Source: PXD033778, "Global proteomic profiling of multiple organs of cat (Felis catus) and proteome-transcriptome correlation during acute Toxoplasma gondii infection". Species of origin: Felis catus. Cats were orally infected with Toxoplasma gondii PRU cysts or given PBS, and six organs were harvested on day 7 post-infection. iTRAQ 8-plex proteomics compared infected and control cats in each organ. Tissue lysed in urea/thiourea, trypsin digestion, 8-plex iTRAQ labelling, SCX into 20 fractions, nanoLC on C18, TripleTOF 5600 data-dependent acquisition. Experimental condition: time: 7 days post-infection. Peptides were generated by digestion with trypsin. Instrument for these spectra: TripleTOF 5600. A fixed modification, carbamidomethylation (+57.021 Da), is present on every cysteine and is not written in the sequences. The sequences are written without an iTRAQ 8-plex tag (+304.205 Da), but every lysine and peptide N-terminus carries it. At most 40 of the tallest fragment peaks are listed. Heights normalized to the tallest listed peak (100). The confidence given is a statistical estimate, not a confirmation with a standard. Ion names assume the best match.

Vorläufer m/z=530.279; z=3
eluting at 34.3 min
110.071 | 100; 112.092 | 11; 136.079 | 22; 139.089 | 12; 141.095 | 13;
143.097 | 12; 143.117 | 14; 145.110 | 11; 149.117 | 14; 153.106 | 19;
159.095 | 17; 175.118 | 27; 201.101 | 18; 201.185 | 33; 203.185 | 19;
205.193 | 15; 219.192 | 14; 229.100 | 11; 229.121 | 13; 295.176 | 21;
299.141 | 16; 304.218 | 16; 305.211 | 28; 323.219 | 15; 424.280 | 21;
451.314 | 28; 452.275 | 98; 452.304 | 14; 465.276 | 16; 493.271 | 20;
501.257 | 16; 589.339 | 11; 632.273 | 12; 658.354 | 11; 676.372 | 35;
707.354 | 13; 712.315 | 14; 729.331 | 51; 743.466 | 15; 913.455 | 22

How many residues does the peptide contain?
Residues: 10.

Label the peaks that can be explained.
175.12,y1
632.27,y4
729.33,y5
913.46,y7
452.28,b1
589.34,b2
295.18,b2++
676.37,b3
712.32,y5-NH3
658.35,b3-H2O
424.28,a1
229.10,internal PM
110.07,imm(H)
136.08,imm(Y)
305.21,cleaved tag

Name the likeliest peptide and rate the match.
1) FHSLAPMYYR (0.98)

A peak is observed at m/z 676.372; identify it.
m/z 676.372, ion b3, the first 3 residues (FHS), charge 1+.